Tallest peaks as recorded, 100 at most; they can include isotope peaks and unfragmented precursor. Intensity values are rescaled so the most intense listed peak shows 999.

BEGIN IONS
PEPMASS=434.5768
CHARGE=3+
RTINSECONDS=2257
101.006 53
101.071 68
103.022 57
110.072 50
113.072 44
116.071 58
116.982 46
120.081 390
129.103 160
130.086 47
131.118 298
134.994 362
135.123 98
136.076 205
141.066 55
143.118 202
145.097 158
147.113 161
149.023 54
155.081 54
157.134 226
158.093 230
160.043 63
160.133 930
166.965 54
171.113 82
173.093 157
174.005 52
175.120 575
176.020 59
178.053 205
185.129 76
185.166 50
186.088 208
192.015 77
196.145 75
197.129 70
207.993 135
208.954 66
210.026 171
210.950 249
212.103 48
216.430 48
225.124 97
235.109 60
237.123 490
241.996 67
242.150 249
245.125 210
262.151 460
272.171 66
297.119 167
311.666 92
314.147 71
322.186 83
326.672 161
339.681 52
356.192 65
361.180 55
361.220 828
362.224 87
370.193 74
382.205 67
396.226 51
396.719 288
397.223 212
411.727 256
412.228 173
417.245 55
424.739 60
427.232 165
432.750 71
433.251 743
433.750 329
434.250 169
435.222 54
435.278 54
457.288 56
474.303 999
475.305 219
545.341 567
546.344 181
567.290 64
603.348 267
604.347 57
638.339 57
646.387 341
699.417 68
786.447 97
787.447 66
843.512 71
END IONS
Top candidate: LQNAASATALVSR
Conf.: very strong
Could also be: -
Mods: none
Calculated mass: 1300.7099 Da
Precursor error: -1.0 ppm
Matched intensity: 36%
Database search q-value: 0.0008
Protein match: Transcriptional repressor p66 alpha (Gatad2a, Q8CHY6)
Protein's organism: Mus musculus
Neutral mass: 1300.709 Da
Fragment annotation: 101.07 = imm. Q, 158.09 = y1-NH3, 175.12 = y1, 225.12 = b2-NH3, 242.15 = b2, 245.13 = y2-NH3, 262.15 = y2, 314.15 = QNA internal, 356.19 = b3, 361.22 = y3, 362.22 = y3 13C, 427.23 = b4, 474.30 = y4, 475.31 = y4 13C, 545.34 = y5, 546.34 = y5 13C, 567.29 = b6-H2O, 646.39 = y6, 699.42 = y7-H2O, 786.45 = y8-H2O, 787.45 = y8-H2O 13C

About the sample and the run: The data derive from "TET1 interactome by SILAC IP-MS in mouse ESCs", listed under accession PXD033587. Taxon: Mus musculus. Conditions of this sample: material: embryonic stem cells; silac mix: Tet1 FLAG IP (light) vs empty vector IP (heavy). The protein sample was treated with trypsin for digestion. Spectra were acquired by HCD fragmentation; the instrument was LTQ Orbitrap Velos.